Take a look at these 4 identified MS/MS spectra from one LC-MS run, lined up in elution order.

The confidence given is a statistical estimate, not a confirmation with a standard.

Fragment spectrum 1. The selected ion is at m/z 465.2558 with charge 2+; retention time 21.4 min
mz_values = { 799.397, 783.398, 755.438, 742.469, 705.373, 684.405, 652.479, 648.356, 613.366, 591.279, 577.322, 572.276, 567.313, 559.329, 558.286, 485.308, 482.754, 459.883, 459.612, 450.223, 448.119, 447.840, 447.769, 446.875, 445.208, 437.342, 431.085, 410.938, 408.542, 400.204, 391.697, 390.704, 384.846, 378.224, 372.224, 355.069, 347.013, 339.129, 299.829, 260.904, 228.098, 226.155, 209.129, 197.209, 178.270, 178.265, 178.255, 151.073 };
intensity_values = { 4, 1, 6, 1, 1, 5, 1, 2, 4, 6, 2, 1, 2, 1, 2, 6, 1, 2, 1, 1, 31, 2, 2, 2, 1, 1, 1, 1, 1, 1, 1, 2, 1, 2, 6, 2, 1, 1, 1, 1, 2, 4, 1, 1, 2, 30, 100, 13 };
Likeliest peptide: SSAAQLPQK, probability 0.90
Monoisotopic mass: 928.4978 Da
Explained intensity: 13%
Species: Homo sapiens
Peak labels:
| m/z | ion |
|---|---|
| 228.098 | b3-H2O |
| 372.224 | y3 |
| 378.224 | y7++ |
| 445.208 | b5 |
| 485.308 | y4 |
| 558.286 | b6 |
| 613.366 | y5 |
| 684.405 | y6 |
| 755.438 | y7 |
| 783.398 | b8 |

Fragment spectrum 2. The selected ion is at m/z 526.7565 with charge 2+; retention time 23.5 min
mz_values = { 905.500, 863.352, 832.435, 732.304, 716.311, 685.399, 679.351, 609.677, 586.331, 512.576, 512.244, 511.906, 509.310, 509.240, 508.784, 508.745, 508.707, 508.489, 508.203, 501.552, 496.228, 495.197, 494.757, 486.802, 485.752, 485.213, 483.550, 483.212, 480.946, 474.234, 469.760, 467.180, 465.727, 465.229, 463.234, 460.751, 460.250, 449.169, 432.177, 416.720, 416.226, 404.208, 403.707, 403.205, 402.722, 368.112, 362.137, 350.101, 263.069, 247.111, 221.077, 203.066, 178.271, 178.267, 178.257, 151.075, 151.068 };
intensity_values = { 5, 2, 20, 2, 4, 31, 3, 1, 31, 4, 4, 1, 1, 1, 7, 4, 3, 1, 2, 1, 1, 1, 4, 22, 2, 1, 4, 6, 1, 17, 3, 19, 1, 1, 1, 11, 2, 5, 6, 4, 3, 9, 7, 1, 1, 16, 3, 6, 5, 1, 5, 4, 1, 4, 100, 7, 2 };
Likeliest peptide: GRTTGIVM[Oxidation]DS, probability 0.95
Monoisotopic mass: 1051.4968 Da
Explained intensity: 41%
Peak labels:
| m/z | ion |
|---|---|
| 203.066 | y2-H2O |
| 221.077 | y2 |
| 350.101 | y3-H2O |
| 362.137 | VM[Oxidation]D internal |
| 368.112 | y3 |
| 416.226 | b4 |
| 416.720 | b8++ |
| 449.169 | y4-H2O |
| 465.229 | b9-H2O++ |
| 467.180 | y4 |
| 474.234 | b9++ |
| 494.757 | precursor-CH4SO++ |
| 586.331 | b6 |
| 685.399 | b7 |
| 832.435 | b8 |

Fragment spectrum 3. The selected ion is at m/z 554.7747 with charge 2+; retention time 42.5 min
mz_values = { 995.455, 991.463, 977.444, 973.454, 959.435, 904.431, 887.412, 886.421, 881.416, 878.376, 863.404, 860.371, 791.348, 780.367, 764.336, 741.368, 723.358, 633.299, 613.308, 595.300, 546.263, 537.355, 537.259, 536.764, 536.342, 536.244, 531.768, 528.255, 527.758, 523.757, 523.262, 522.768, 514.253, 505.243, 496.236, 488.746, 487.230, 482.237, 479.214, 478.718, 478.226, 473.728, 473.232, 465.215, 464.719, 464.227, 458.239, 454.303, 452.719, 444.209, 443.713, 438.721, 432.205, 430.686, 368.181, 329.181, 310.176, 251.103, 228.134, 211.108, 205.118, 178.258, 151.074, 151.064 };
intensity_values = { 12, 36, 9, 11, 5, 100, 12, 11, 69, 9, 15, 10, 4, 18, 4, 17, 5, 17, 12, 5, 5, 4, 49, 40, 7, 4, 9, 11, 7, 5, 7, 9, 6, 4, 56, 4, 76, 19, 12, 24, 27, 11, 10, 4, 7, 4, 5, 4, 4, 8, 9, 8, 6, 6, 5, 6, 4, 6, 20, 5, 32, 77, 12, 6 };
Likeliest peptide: INTFHQYSV, probability 0.99
Monoisotopic mass: 1107.5349 Da
Explained intensity: 61%
Species: Homo sapiens
Peak labels:
| m/z | ion |
|---|---|
| 205.118 | y2 |
| 211.108 | b2-NH3 |
| 228.134 | b2 |
| 251.103 | YS internal |
| 329.181 | b3 |
| 368.181 | y3 |
| 432.205 | y7-H2O++ |
| 443.713 | b7-H2O++ |
| 444.209 | b7-NH3++ |
| 452.719 | b7++ |
| 458.239 | b4-H2O |
| 478.226 | y4-H2O |
| 479.214 | y4-NH3 |
| 487.230 | b8-H2O++ |
| 496.236 | y4 |
| 546.263 | precursor-NH3++ |
| 595.300 | b5-H2O |
| 613.308 | b5 |
| 633.299 | y5 |
| 723.358 | b6-H2O |
| 741.368 | b6 |
| 780.367 | y6 |
| 863.404 | y7-H2O |
| 881.416 | y7 |
| 886.421 | b7-H2O |
| 887.412 | b7-NH3 |
| 904.431 | b7 |
| 973.454 | b8-H2O |
| 977.444 | y8-H2O |
| 991.463 | b8 |
| 995.455 | y8 |

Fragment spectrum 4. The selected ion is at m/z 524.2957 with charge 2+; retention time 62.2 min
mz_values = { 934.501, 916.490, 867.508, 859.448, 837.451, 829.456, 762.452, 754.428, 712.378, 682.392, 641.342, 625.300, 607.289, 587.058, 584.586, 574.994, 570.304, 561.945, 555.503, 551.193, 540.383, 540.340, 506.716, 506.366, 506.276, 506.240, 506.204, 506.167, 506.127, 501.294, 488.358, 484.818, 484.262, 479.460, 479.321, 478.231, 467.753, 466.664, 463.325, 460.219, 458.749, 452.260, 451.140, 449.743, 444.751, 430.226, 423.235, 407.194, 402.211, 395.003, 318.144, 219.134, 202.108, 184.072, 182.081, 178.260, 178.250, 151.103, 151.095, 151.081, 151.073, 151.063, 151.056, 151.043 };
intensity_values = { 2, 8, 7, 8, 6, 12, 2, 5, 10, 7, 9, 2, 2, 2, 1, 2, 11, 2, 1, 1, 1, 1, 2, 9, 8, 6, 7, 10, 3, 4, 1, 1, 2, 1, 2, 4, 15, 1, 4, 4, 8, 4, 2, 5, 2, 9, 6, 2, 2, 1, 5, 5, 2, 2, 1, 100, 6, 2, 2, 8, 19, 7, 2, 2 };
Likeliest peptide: LPTRVDFSL, probability 0.99
Monoisotopic mass: 1046.5760 Da
Explained intensity: 17%
Species: Homo sapiens
Peak labels:
| m/z | ion |
|---|---|
| 219.134 | y2 |
| 449.743 | b8-H2O++ |
| 458.749 | b8++ |
| 467.753 | y8++ |
| 682.392 | b6 |
| 829.456 | b7 |
| 837.451 | y7 |
| 916.490 | b8 |
| 934.501 | y8 |

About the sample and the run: The specimen is from Homo sapiens. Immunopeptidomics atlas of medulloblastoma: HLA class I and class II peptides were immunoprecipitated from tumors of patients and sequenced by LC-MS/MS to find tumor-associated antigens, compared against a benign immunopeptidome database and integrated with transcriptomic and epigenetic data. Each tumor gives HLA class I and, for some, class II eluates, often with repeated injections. Conditions of this sample: material: brain tumor tissue; clinical group: medulloblastoma; extract: HLA class I immunoprecipitation (W6/32). The experiment did not involve protease digestion of the sample. MS2 spectra: CID, acquired on Orbitrap Fusion Lumos.